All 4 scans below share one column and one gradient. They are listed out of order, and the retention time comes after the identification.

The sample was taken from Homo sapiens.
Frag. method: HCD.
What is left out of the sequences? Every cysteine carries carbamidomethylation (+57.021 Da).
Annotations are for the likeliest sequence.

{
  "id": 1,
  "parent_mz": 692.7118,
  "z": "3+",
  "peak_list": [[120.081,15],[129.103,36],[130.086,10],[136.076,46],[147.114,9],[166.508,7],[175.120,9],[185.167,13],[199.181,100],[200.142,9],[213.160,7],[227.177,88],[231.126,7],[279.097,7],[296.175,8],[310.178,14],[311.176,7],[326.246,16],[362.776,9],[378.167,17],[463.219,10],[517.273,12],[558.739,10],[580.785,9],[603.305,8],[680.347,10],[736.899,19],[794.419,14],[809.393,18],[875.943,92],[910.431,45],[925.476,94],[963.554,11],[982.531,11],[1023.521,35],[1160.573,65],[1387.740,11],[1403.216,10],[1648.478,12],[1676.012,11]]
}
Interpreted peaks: {"y1": 175.12, "y4": 517.27, "y6": 809.39, "y7": 910.43, "y8": 1023.52, "y9": 1160.57, "y9^2+": 580.79, "y11^2+": 680.35, "y12^2+": 736.90, "y13^2+": 794.42, "y14^2+": 875.94, "y15^2+": 925.48, "b2": 227.18, "b3": 326.25, "a2": 199.18, "LV-CO internal": 185.17, "AK internal": 200.14, "LV internal": 213.16, "YD internal": 279.10, "VYD internal": 378.17, "YDIA internal": 463.22, "immonium Y": 136.08}
Call: LLVYDIAKHLTYENVER
Assignment confidence: 99%
RT: 59.4 min

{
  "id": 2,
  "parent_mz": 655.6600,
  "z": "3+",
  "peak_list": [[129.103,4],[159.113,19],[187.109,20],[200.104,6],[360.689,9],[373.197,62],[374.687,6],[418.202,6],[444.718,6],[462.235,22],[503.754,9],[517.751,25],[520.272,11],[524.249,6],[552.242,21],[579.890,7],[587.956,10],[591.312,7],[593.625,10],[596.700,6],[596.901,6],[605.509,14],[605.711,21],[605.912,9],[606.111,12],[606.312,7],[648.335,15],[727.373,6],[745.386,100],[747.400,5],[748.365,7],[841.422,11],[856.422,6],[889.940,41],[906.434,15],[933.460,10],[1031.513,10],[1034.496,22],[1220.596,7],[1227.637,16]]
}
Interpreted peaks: {"y6": 520.27, "y7": 591.31, "y8": 648.34, "y9": 745.39, "y9^2+": 373.20, "y12": 1031.51, "y14": 1227.64, "y18^2+": 841.42, "y19^2+": 889.94, "y19^3+": 593.63, "y20^2+": 933.46, "b2": 187.11, "b8^2+": 418.20, "b12": 1220.60, "y1-H2O": 129.10, "y9-H2O": 727.37, "y10-NH3": 856.42, "a2": 159.11, "AQ internal": 200.10, "PSETH internal": 552.24}
Call: VSPSETHPVSAQPGAGTGSAK
Assignment confidence: 90%
RT: 21.1 min

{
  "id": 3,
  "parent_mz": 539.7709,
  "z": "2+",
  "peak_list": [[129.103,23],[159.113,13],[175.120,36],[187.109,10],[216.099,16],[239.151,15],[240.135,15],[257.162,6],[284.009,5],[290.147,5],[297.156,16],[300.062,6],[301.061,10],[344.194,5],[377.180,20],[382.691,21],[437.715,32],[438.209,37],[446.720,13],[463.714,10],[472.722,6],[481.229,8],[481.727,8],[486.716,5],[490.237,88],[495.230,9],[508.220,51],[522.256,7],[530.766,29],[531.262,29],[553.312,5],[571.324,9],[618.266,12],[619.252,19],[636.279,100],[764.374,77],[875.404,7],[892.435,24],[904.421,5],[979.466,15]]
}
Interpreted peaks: {"y1": 175.12, "y2": 290.15, "y3": 377.18, "y4": 508.22, "y5": 636.28, "y6": 764.37, "y6^2+": 382.69, "y7": 892.44, "y7^2+": 446.72, "y8": 979.47, "y8^2+": 490.24, "b2": 187.11, "b5": 571.32, "b8": 904.42, "y5-H2O": 618.27, "y5-NH3": 619.25, "y7-NH3": 875.40, "y7-H2O^2+": 437.72, "y7-NH3^2+": 438.21, "y8-H2O^2+": 481.23, "y8-NH3^2+": 481.73, "b3-H2O": 297.16, "b5-H2O": 553.31, "a2": 159.11, "precursor-H2O^2+": 530.77, "precursor-NH3^2+": 531.26, "SQ internal": 216.10, "QK internal": 257.16, "SQK internal": 344.19}
Call: VSQKQMSDR
Assignment confidence: 99%
RT: 19.5 min

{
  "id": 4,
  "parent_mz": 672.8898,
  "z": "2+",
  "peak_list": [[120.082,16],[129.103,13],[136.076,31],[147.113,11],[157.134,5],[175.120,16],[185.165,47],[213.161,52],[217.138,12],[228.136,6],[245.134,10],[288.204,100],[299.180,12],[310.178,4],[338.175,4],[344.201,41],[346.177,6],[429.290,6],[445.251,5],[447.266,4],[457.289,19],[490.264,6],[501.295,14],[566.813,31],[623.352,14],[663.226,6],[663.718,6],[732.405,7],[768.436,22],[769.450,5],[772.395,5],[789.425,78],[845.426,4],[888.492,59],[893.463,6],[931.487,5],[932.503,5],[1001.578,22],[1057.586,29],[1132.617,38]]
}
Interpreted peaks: {"y1": 175.12, "y2": 288.20, "y4": 490.26, "y6": 732.41, "y7": 789.43, "y8": 888.49, "y9": 1001.58, "y9^2+": 501.30, "y10": 1132.62, "y10^2+": 566.81, "y11^2+": 623.35, "b2": 213.16, "b3": 344.20, "b4": 457.29, "b10": 1057.59, "y7-NH3": 772.40, "a2": 185.17, "a4": 429.29, "IM-CO internal": 217.14, "IM internal": 245.13}
Call: VIMLVGNKSDLR
Assignment confidence: 99%
RT: 51.8 min